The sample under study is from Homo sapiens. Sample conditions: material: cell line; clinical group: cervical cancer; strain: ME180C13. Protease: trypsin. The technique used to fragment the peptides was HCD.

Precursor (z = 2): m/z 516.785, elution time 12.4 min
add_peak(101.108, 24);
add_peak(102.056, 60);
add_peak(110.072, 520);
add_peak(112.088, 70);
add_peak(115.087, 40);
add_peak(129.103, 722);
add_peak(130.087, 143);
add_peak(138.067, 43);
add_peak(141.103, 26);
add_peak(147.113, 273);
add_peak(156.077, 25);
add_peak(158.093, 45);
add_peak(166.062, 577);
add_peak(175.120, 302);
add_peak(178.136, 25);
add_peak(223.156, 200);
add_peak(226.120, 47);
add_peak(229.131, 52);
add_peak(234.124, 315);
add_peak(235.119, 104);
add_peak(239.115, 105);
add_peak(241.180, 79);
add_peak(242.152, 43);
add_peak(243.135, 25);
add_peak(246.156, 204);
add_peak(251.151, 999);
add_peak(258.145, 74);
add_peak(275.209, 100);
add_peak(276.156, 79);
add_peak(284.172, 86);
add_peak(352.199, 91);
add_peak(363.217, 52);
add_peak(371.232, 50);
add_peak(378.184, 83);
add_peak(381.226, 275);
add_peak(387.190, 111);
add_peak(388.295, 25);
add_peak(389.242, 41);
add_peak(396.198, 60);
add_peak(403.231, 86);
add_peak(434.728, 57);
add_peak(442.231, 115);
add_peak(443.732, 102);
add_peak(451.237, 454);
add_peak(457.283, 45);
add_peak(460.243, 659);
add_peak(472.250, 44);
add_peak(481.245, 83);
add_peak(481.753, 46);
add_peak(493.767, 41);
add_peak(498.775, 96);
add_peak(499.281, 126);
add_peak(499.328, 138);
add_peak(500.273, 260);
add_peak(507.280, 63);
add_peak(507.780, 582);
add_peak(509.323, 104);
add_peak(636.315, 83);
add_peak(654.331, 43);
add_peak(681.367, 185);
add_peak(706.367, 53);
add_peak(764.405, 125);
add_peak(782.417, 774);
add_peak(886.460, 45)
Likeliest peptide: IHTGDKPHK
Match probability: 70%
Not ruled out: IHTGN(+0.98)KPHK, probability 20%
Measured neutral mass: 1031.555 Da
Peak identities for the first candidate:
147.113  y1
284.172  y2
381.226  y3
509.323  y4
681.367  y6
782.417  y7
460.243  y8^2
251.151  b2
352.199  b3
886.460  b8
443.732  b8^2
129.103  y1-H2O
130.087  y1-NH3
363.217  y3-H2O
764.405  y7-H2O
451.237  y8-H2O^2
434.728  b8-H2O^2
223.156  a2
507.780  precursor-H2O^2
235.119  internal PH
239.115  internal HT
101.108  Imm-K
110.072  Imm-H